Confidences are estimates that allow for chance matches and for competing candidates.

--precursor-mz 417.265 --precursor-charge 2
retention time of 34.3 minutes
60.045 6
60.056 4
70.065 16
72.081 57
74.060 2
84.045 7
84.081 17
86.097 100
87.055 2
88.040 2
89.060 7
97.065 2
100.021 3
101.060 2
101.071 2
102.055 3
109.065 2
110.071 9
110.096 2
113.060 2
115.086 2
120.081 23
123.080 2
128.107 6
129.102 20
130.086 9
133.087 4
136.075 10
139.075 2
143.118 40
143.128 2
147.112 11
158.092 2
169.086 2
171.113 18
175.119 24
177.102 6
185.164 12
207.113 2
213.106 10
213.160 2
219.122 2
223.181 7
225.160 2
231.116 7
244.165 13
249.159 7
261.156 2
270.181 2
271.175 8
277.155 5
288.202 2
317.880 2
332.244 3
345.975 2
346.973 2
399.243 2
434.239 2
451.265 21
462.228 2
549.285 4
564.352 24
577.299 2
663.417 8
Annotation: y1 +R = 175.119; y2 +L = 288.202; y3 +Y = 451.265; y4 +I = 564.352; y5 +V = 663.417; b2 +GL = 171.113; b3 +V = 270.181; y1-17 = 158.092; y2-17 = 271.175; y3-17 = 434.239; a2 = 143.118; internal LV-28 = 185.164; internal LV = 213.160; internal IY-28 = 249.159; internal IY = 277.155; immonium V = 72.081; immonium L/I = 86.097; immonium Y = 136.075
Rank 1: GLVIYLR
Conf.: confident
Competing matches: none found
Modified residues: none; Theoretical neutral mass: 832.5171 Da; Matched intensity: 59%; Source protein: Activator of SKN7 protein 10 (ASK10, P48361); Species: Saccharomyces cerevisiae; Measured neutral mass: 832.515 Da

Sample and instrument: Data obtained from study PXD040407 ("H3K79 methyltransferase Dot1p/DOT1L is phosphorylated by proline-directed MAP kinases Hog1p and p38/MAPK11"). Taxonomy: Saccharomyces cerevisiae. Experimental condition: material: purified Dot1p protein (gel band). Enzyme used for proteolysis: trypsin. Note that the instrument was Q Exactive HF.